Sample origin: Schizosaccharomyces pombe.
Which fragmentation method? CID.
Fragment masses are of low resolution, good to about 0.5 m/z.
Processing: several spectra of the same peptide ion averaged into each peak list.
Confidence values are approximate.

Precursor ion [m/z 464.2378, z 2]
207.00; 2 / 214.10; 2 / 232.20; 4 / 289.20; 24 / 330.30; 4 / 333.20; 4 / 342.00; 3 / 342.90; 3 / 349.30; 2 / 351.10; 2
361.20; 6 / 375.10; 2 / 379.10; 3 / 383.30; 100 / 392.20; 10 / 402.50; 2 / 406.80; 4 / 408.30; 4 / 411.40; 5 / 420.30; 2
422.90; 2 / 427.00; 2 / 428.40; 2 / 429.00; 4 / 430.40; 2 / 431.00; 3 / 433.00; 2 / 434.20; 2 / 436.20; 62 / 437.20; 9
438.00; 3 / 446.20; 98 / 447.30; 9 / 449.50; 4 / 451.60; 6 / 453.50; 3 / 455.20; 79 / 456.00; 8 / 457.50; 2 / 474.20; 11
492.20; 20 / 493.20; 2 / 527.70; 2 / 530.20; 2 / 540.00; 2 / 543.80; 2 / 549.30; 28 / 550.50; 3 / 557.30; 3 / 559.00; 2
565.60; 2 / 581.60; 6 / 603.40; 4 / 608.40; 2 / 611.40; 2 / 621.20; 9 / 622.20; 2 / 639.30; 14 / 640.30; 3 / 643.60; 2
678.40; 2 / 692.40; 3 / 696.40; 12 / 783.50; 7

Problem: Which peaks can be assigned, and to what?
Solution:
* 289.20 = y3
* 436.20 = y4
* 549.30 = y5
* 783.50 = y7
* 392.20 = y7^2
* 379.10 = b4
* 492.20 = b5
* 639.30 = b6
* 383.30 = y7-H2O^2
* 361.20 = b4-H2O
* 474.20 = b5-H2O
* 621.20 = b6-H2O
* 696.40 = y6 or b7
* 455.20 = precursor-H2O^2
* 437.20 = y4 iso1
* 493.20 = b5 iso1
* 622.20 = b6-H2O iso1
* 640.30 = b6 iso1

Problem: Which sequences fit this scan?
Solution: GSSFLFGGR
Assignment confidence: high, 99%

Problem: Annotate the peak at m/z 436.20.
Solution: m/z 436.20 represents y4, namely the last 4 residues (FGGR), charge 1+.

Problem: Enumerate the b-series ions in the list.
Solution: b4, b5 and b6.